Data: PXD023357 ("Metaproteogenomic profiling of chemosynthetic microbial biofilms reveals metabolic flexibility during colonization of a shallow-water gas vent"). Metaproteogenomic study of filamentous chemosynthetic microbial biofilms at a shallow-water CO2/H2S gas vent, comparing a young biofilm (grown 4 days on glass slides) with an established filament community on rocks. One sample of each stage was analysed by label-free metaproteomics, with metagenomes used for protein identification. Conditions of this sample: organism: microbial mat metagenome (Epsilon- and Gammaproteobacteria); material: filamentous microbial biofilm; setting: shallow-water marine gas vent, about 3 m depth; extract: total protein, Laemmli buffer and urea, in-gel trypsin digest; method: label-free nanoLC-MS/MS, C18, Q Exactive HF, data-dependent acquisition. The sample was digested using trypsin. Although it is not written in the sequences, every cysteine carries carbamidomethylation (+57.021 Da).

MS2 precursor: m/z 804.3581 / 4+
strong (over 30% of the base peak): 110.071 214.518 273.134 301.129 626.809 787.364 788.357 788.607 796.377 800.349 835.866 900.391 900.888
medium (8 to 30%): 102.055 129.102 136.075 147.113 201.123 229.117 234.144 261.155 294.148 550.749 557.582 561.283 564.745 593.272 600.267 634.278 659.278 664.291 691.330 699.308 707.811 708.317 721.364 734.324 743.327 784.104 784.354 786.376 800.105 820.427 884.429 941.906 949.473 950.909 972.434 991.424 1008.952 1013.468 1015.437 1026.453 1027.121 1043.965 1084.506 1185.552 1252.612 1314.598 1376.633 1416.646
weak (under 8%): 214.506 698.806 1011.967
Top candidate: HYDSGVQFGHAGASANSETETAEYKNNAMK (very likely, 90%)
Modifications: none
Molecular formula: C135H200N40O50S
Calculated mass: 3213.4058 Da
Precursor error: -0.8 ppm
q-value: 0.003
Neutral mass: 3213.403 Da
Order not shown by the fragments: D3-V6, Q7-G9, G12-A13, S17-M29
Interpreted peaks: immonium H 110.071, b16(2+) 800.349, b2 301.129, a2 273.134, b10(2+) 564.745, b11(2+) 600.267, b9 991.424, b15(2+) 743.327, y1-H2O 129.102, y1 147.113, b6 659.278, b13(2+) 664.291, b14(2+) 13C 708.317, b15-H2O(2+) 734.324, immonium Y 136.075, y20(2+) 1043.965, precursor-NH3(4+) 800.105, immonium E 102.055, b14(2+) 707.811, y29(3+) 1026.453, b14-H2O(2+) 698.806